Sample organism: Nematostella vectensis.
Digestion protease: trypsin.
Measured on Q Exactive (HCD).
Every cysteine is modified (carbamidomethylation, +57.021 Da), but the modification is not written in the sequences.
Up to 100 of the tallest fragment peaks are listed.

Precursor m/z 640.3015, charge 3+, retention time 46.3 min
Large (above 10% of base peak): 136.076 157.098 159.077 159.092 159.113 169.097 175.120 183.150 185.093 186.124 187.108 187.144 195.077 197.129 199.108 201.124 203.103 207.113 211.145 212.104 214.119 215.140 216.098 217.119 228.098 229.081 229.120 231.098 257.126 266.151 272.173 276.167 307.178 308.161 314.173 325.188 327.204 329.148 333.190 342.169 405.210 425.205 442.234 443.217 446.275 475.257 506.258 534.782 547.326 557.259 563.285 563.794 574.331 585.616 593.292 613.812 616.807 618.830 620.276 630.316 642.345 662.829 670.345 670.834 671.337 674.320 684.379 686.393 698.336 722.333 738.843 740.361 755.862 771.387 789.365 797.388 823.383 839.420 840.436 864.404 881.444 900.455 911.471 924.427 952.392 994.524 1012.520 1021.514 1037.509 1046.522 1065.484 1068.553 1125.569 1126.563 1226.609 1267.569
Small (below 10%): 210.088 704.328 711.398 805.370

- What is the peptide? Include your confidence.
  [+42.0106]-ADLTEDGYTAEHSSKPR, 99%

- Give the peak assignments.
  y14^2+ 789.365; imm Y 136.076; y12^2+ 674.320; y13^2+ 738.843; y1 175.120; y11^2+ 616.807; b2 229.081; b3 342.169; y2 272.173; b4-18 425.205; y5 574.331; a3 314.173; y9-18 994.524; y9 1012.520; b4 443.217; y8 911.471; y7 840.436; y6 711.398
Probable co-eluting peptide: NPLPTKDDITTESTETR [z=3] - b2 212.104; y2 276.167; b3 325.188; y3 405.210; y4 506.258; y5 593.292; y6 722.333; y7 823.383; b8 881.444; y8 924.427; y9 1037.509; y11 1267.569